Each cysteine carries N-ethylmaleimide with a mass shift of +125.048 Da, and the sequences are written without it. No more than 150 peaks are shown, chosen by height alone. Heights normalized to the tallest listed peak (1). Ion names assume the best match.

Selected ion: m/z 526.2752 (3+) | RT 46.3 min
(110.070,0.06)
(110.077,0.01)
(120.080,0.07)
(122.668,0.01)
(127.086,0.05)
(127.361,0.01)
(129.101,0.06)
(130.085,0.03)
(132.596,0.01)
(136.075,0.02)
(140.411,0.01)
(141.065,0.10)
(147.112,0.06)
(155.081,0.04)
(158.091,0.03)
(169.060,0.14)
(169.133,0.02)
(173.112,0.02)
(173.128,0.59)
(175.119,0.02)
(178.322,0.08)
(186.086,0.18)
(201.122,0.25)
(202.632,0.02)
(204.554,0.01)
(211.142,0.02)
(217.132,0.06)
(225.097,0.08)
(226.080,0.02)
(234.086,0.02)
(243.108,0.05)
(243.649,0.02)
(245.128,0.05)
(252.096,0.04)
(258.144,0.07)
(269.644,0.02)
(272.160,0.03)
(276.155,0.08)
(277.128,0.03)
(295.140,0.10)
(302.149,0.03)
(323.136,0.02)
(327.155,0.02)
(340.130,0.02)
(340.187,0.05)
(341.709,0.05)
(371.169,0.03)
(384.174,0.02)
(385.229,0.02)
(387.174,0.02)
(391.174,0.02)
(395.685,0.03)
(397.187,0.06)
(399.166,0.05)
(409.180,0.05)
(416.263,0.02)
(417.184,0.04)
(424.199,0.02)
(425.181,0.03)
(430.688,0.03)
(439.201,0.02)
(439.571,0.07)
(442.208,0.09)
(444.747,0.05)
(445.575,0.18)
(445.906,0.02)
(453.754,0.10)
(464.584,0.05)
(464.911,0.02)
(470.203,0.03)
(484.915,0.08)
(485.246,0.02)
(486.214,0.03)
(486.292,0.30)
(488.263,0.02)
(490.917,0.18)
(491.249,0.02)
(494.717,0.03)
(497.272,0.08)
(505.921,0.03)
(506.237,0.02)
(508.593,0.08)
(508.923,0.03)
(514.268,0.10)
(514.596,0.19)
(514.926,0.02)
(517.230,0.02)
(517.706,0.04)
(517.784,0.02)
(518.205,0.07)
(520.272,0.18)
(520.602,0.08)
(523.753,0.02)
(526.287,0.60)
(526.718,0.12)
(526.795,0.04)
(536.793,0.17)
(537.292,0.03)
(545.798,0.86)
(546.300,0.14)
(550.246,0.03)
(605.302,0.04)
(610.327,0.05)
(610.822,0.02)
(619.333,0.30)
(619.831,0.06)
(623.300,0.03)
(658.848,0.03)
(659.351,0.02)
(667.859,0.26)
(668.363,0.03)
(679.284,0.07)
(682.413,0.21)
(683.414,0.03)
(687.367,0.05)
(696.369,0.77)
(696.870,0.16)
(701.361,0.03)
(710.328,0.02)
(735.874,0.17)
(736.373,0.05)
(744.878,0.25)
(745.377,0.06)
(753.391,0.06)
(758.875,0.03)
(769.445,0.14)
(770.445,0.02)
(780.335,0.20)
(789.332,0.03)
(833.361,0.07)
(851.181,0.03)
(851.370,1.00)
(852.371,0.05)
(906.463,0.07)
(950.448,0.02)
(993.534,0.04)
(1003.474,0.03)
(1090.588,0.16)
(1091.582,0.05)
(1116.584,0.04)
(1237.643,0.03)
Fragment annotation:
147.112  y(1) +K
276.155  y(2) +E
486.292  y(4) +PI
243.649  y(4)^2
682.413  y(6) +PV
341.709  y(6)^2
769.445  y(7) +S
385.229  y(7)^2
453.754  y(8)^2 +H
993.534  y(9) +S
497.272  y(9)^2
1090.588  y(10) +P
545.798  y(10)^2
619.333  y(11)^2 +F
667.859  y(12)^2 +P
445.575  y(12)^3
696.369  y(13)^2 +G
464.584  y(13)^3
753.391  y(14)^2 +N
186.086  b(2) +AN
243.108  b(3) +G
129.101  y(1)-H2O
130.085  y(1)-NH3
258.144  y(2)-H2O
444.747  y(8)-H2O^2
488.263  y(9)-H2O^2
536.793  y(10)-H2O^2
610.327  y(11)-H2O^2
658.848  y(12)-H2O^2
687.367  y(13)-H2O^2
744.878  y(14)-NH3^2
169.060  b(2)-NH3
225.097  b(3)-H2O
226.080  b(3)-NH3
323.136  b(4)-NH3
470.203  b(5)-NH3
395.685  b(8)-H2O^2
439.201  b(9)-H2O^2
158.091  a(2)
520.272  parent-H2O^3
127.086  internal-GP-CO
155.081  internal-GP
211.142  internal-PI
217.132  internal-PF-CO
245.128  internal-PF
302.149  internal-GPF
340.187  internal-PIE
409.180  internal-PSHS
506.237  internal-PSHSP
605.302  internal-PSHSPV
110.070  imm. H
120.080  imm. F
445.906  y(12)^3 isotope
520.602  parent-H2O^3 isotope
537.292  y(10)-H2O^2 isotope
546.300  y(10)^2 isotope
619.831  y(11)^2 isotope
659.351  y(12)-H2O^2 isotope
668.363  y(12)^2 isotope
683.414  y(6) isotope
696.870  y(13)^2 isotope
745.377  y(14)-NH3^2 isotope
770.445  y(7) isotope
1091.582  y(10) isotope
Candidate sequences:
- ANGPFPSHSPVPIEK | 99%
Precursor mass error: -0.5 ppm
Observed mass: 1575.804 Da
Residues whose order the peaks leave open: P10-V11, P12-I13

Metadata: Species listed for the study: Yarrowia lipolytica and Rhodotorula toruloides. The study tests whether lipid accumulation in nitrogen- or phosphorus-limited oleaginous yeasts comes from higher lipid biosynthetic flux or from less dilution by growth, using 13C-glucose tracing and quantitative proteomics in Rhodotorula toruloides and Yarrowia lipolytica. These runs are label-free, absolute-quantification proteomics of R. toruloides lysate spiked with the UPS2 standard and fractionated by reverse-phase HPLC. Sample conditions: strain: IFO0880; material: cells; method: label-free data-dependent acquisition, Orbitrap Fusion Lumos. Digestion: trypsin. MS2 fragmentation method: HCD.